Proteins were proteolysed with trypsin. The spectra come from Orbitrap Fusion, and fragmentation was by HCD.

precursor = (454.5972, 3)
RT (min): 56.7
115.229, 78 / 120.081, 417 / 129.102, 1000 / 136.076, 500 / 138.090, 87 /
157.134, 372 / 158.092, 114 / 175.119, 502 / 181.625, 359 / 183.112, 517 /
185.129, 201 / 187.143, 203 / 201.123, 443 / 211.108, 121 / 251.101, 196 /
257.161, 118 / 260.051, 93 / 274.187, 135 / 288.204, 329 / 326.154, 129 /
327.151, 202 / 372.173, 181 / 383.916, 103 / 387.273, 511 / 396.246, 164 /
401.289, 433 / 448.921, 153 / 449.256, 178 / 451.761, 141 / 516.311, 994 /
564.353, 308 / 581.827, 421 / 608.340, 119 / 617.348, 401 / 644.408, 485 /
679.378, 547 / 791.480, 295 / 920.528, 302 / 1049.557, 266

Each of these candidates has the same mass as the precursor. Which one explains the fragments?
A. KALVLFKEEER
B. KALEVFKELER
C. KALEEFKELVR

(C)
Matched b and y ion counts: 4 for A, 5 for B and 11 for C.

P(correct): 0.99
Annotated peaks:
120.08,Imm-F
157.13,internal AL-CO
158.09,y1-NH3
175.12,y1
183.11,b2-NH3
185.13,internal AL
257.16,y2-NH3
274.19,y2
387.27,y3
396.25,y6^2
448.92,precursor-NH3^3
449.26,precursor-NH3^3 iso1
451.76,y7-H2O^2
516.31,y4
581.83,y9^2
608.34,y10-H2O^2
617.35,y10^2
644.41,y5
791.48,y6
920.53,y7
1049.56,y8